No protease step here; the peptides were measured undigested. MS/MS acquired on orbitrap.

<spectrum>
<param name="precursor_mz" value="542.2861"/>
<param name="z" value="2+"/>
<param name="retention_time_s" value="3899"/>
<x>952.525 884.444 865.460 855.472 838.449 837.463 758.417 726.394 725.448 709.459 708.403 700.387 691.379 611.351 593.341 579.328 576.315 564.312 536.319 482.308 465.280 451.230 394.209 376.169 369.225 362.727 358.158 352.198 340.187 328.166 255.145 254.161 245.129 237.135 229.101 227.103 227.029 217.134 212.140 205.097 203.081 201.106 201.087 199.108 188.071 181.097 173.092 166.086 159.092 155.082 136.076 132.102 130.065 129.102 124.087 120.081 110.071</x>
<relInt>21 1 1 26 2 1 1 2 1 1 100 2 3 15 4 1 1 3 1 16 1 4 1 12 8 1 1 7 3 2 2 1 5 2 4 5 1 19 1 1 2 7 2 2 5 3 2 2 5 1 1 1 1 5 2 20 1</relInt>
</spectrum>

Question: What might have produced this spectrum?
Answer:
1. MPFPELPRP [very strong, 99%]

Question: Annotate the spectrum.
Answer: 369.23 [y3]; 482.31 [y4]; 611.35 [y5]; 708.40 [y6]; 855.47 [y7]; 952.53 [y8]; 229.10 [b2]; 376.17 [b3]; 254.16 [y2-18]; 255.15 [y2-17]; 352.20 [y3-17]; 465.28 [y4-17]; 593.34 [y5-18]; 691.38 [y6-17]; 837.46 [y7-18]; 838.45 [y7-17]; 358.16 [b3-18]; 201.11 [a2]; 199.11 [int(PE-28)]; 217.13 [int(PF-28)]; 227.10 [int(PE)]; 245.13 [int(PF)]; 340.19 [int(PEL)]; 120.08 [imm F]

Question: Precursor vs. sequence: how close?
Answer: The calculated m/z equals 542.2864; accordingly, the error equals -0.6 ppm.